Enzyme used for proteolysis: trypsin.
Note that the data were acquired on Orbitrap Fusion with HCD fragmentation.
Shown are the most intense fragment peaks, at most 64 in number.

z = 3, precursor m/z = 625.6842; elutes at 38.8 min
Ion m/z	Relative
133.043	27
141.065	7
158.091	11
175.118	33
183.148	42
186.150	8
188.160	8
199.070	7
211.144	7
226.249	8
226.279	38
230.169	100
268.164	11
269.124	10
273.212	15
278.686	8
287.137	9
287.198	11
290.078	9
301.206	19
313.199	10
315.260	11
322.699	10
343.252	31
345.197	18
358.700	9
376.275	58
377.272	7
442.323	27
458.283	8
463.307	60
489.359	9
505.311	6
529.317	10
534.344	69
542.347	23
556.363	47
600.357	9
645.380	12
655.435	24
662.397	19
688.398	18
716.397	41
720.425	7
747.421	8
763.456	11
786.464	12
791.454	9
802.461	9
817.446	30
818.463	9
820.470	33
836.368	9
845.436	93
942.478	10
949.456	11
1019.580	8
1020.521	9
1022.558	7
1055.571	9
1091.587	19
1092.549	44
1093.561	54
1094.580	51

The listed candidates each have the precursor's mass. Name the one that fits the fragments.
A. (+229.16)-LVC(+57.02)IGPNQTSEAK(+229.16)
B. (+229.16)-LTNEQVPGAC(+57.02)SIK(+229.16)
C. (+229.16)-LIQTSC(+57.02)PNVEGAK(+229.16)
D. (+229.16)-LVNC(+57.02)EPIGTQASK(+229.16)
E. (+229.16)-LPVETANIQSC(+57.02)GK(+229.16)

The answer is (+229.16)-LVNC(+57.02)EPIGTQASK(+229.16), option D.

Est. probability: 99%
Assignments:
133.043  imm. C(cam)
183.148  int PI-28
211.144  int PI
230.169  intact tag
268.164  int PIG
269.124  int GTQ-18
287.137  int GTQ
290.078  int C(+57.02)E
315.260  a1
322.699  y4-18^2+
343.252  b1
376.275  y1
442.323  b2
458.283  y7-18^2+
463.307  y2
534.344  y3
556.363  b3
645.380  y4-17
662.397  y4
688.398  a4
716.397  b4
763.456  y5
802.461  y6-18
817.446  a5
820.470  y6
845.436  b5
942.478  b6
1055.571  b7
1094.580  b8-18